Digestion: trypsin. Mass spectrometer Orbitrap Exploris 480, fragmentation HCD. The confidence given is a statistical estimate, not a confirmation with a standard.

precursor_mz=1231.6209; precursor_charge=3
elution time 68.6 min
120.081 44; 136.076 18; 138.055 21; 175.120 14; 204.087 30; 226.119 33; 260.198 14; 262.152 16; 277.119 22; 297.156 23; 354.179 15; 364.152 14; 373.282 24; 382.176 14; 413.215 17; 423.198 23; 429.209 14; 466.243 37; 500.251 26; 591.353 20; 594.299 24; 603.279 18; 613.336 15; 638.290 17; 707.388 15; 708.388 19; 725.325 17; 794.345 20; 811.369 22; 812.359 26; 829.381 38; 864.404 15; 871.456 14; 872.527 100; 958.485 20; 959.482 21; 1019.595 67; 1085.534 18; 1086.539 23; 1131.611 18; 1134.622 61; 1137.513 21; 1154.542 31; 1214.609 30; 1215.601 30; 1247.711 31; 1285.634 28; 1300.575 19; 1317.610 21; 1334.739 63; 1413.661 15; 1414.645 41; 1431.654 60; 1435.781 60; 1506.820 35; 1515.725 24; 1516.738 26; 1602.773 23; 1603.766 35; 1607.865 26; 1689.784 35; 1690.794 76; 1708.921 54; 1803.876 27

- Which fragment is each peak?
  y2 +LK 260.20 | y3 +L 373.28 | y4 +W(+31.99) 591.35 | y7 +PAL 872.53 | y8 +F 1019.60 | y9 +D 1134.62 | y10 +L 1247.71 | y11 +S 1334.74 | y12 +T 1435.78 | y13 +A 1506.82 | y14 +T 1607.87 | y15 +T 1708.92 | y21++ 1131.61 | b4 413.22 | b8 829.38 | b11 +PDI 1154.54 | b12 +Y 1317.61 | b13 +N 1431.65 | b6-NH3 638.29 | b7-NH3 725.33 | b8-H2O 811.37 | b8-NH3 812.36 | b11-NH3 1137.51 | b12-NH3 1300.58 | int. PQ 226.12 | int. PQA 297.16 | int. PQAG 354.18 | int. PALW(+31.99) 500.25 | int. PDIYN 603.28 | int. PALW(+31.99)L 613.34 | imm. F 120.08 | imm. Y 136.08

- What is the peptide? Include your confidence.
    QNIGQNSSPDIYNPQAGSITTATSLDFPALW(+31.99)LLK | very likely

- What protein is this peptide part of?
  Glycinin G2 (GY2, P04405, Glycine max), residues 313 to 346.

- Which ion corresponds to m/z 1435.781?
  What appears at m/z 1435.781 is y12, namely the last 12 residues (TSLDFPALWLLK), charge 1+.